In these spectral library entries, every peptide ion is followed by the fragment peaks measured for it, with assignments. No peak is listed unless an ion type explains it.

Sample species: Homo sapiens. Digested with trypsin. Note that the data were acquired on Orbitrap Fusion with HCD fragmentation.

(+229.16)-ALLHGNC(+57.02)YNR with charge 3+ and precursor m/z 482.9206
110.0713 : 87 <immonium H>
112.0869 : 2 <immonium R-NH3>
133.0429 : 2 <immonium C(cam)>
136.0757 : 4 <immonium Y>
158.0923 : 2 <y1-NH3>
175.1190 : 11 <y1>
195.0877 : 3 <int HG>
230.1703 : 4 <intact tag>
272.1353 : 3 <y2-NH3>
273.2122 : 5 <a1>
275.0811 : 1 <int NC(+57.02)>
289.1618 : 4 <y2>
301.2070 : 16 <b1>
332.1022 : 4 <int GNC(+57.02)>
332.7207 : 12 <b4++>
361.2313 : 9 <b5++>
386.2964 : 8 <a2>
414.2912 : 64 <b2>
418.2529 : 8 <b6++>
435.1990 : 2 <y3-NH3>
438.1437 : 1 <int NC(+57.02)Y>
452.1827 : 2 <y7-NH3++>
452.2257 : 8 <y3>
460.6932 : 14 <y7++>
476.9167 : 2 <p-H2O+++>
477.2463 : 9 <p-NH3+++>
498.2686 : 4 <b7++>
499.3807 : 11 <a3>
527.3755 : 100 <b3>
595.2294 : 3 <y4-NH3>
612.2563 : 14 <y4>
636.4388 : 2 <a4>
664.4333 : 3 <b4>
709.2731 : 5 <y5-NH3>
726.2997 : 20 <y5>
766.2949 : 11 <y6-NH3>
783.3209 : 87 <y6>
903.3557 : 2 <y7-NH3>
920.3805 : 11 <y7>
Assignment confidence: 99%

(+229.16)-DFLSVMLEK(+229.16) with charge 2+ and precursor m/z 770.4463
120.0807 : 21 <immonium F>
230.1702 : 100 <intact tag>
345.1969 : 44 <b1>
376.2754 : 80 <y1>
464.2709 : 11 <a2>
492.2661 : 34 <b2>
505.3178 : 24 <y2>
577.3558 : 10 <a3>
605.3494 : 43 <b3>
618.4044 : 22 <y3>
692.3821 : 38 <b4>
749.4438 : 39 <y4>
761.4412 : 20 <p-H2O++>
763.4537 : 10 <a5>
773.4438 : 10 <b5-H2O>
791.4523 : 35 <b5>
848.5147 : 20 <y5>
918.5130 : 10 <y6-NH3>
922.4904 : 33 <b6>
935.5457 : 54 <y6>
1035.5811 : 17 <b7>
1048.6276 : 23 <y7>
1164.6166 : 18 <b8>
1195.6992 : 22 <y8>
Assignment confidence: 99%

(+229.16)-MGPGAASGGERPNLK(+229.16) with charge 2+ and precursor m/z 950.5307
230.1701 : 47 <intact tag>
333.2151 : 15 <a1>
361.2109 : 29 <b1>
376.2745 : 13 <y1>
418.2319 : 24 <b2>
600.8055 : 7 <b11++>
615.3497 : 6 <a5>
643.3450 : 13 <b5>
700.4557 : 16 <y4>
714.3835 : 6 <b6>
741.9166 : 7 <y13++>
770.4251 : 13 <y14++>
770.9278 : 13 <y14++ M+1>
801.4129 : 7 <b7>
856.5546 : 11 <y5>
941.5191 : 21 <p-H2O++>
942.0172 : 100 <p-NH3++>
1044.4980 : 13 <b10>
1099.6410 : 5 <y8>
1186.6630 : 10 <y9>
1200.6034 : 8 <b11>
1257.7134 : 12 <y10>
1328.7460 : 4 <y11>
1482.8224 : 20 <y13>
1522.8257 : 4 <y14-NH3>
1539.8425 : 35 <y14>
Assignment confidence: 99%

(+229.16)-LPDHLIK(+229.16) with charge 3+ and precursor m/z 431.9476
110.0713 : 69 <immonium H>
223.1551 : 3 <int HL-CO>
230.1702 : 20 <intact tag>
251.1504 : 2 <int HL>
315.2592 : 6 <a1>
337.6946 : 5 <b4-H2O++>
343.2540 : 21 <b1>
346.6999 : 30 <b4++>
350.1457 : 2 <int PDH>
370.2554 : 2 <y4++>
376.2755 : 45 <y1>
403.2426 : 3 <b5++>
425.9449 : 1 <p-H2O+++>
476.2955 : 2 <y6++>
489.3597 : 73 <y2>
555.3339 : 100 <b3>
602.4441 : 25 <y3>
664.3964 : 4 <a4>
674.3837 : 5 <b4-H2O>
692.3937 : 18 <b4>
Assignment confidence: 99%

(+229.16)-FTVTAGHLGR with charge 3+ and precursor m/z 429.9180
110.0713 : 78 <immonium H>
120.0807 : 7 <immonium F>
145.0970 : 5 <int TA-CO>
158.0923 : 6 <y1-NH3>
167.0928 : 7 <int GH-CO>
173.0921 : 5 <int TA>
175.1189 : 22 <y1>
195.0877 : 15 <int GH>
215.1143 : 6 <y2-NH3>
223.1552 : 5 <int HL-CO>
230.1701 : 23 <intact tag>
232.1403 : 25 <y2>
241.6453 : 35 <y4++>
251.1506 : 7 <int HL>
266.1247 : 10 <int AGH>
270.1560 : 15 <y5++>
305.6743 : 8 <y6++>
308.1716 : 6 <int GHL>
328.1971 : 5 <y3-NH3>
345.2242 : 62 <y3>
349.2439 : 8 <a1>
356.1991 : 4 <y7++>
377.2384 : 31 <b1>
379.2092 : 4 <int AGHL>
450.2920 : 9 <a2>
460.2755 : 14 <b2-H2O>
465.2563 : 4 <y4-NH3>
478.2862 : 100 <b2>
482.2830 : 23 <y4>
522.2792 : 4 <y5-NH3>
539.3050 : 60 <y5>
549.3597 : 13 <a3>
559.3445 : 7 <b3-H2O>
577.3547 : 53 <b3>
610.3422 : 50 <y6>
650.4077 : 4 <a4>
660.3922 : 23 <b4-H2O>
678.4025 : 29 <b4>
711.3902 : 35 <y7>
731.4302 : 5 <b5-H2O>
749.4395 : 14 <b5>
806.4615 : 29 <b6>
911.5071 : 4 <y9>
Assignment confidence: 99%